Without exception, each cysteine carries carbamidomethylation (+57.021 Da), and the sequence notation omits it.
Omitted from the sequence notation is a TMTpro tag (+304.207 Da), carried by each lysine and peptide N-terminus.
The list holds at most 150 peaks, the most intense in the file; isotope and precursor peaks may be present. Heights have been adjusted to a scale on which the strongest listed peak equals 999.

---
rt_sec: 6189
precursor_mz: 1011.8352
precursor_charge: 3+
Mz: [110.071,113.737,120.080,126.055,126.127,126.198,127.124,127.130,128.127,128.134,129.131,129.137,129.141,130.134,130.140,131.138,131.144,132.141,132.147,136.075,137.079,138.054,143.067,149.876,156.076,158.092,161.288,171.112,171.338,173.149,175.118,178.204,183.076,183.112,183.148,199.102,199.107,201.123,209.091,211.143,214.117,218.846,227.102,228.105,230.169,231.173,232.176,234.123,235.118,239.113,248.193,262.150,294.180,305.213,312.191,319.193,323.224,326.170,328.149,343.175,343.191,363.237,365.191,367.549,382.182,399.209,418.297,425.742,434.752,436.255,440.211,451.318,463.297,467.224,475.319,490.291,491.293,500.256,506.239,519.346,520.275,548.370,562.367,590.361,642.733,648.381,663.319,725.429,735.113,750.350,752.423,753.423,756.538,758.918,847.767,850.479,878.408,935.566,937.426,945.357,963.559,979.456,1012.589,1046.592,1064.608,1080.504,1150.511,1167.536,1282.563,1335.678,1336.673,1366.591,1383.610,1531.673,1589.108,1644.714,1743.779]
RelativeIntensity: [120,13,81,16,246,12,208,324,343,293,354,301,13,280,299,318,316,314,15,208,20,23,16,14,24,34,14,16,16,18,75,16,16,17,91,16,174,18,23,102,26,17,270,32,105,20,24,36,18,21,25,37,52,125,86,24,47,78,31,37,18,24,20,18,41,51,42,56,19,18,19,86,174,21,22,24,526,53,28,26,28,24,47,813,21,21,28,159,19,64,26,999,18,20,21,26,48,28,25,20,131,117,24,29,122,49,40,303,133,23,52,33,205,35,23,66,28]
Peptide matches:
1) WVYPLTPEVNFTDSTTQSYTHSR (prob. 99%)
Modified residues: only the fixed ones | Matched intensity: 87% | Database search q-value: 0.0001 | Protein: Translation initiation factor eIF2B subunit epsilon (Eif2b5, Q8CHW4) | Protein positions: 313-335 | Taxon: Mus musculus | Precursor neutral mass: 3032.484 Da
Fragment matches: b3 753.423; b2 590.361; b1 491.293; reporter ion 129.131; reporter ion 128.127; reporter ion 127.130; reporter ion 131.138; reporter ion 131.144; reporter ion 132.141; y10 1167.536; reporter ion 129.137; reporter ion 130.140; reporter ion 128.134; reporter ion 130.134; internal-PE 227.102; reporter ion 126.127; immonium Y 136.075; reporter ion 127.124; y12 1383.610; internal-TP 199.107; a1 463.297; a3 725.429; y11 1282.563; b5 963.559; whole tag 305.213; b6 1064.608; immonium H 110.071; y8 979.456; internal-PL 211.143; internal-PL-28 183.148; internal-PLT 312.191; immonium F 120.080; internal-PEV 326.170; y1 175.118; y14 1644.714; y6 750.350; y4 500.256; internal-PLT-18 294.180; y3 399.209; y9 1080.504; y7 878.408; a2 562.367; y3-17 382.182; y10-17 1150.511; y2 262.150; y1-17 158.092; y12-17 1366.591; internal-PE M+1 228.105; internal-TPE 328.149; b6-18 1046.592; a5 935.566; y15 1743.779; y5 663.319; b4 850.479; internal-VN 214.117; internal-PE-18 209.091; internal-TH 239.113; immonium Y M+1 137.079; internal-PEVN 440.211; internal-TP-28 171.112; reporter ion 132.147; reporter ion 129.141

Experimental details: The biological source of the sample is Mus musculus. Experimental condition: material: chondrocytes; extract: total protein (unenriched); fraction: 12. The enzyme used for digestion was trypsin. MS instrument: Orbitrap Fusion Lumos.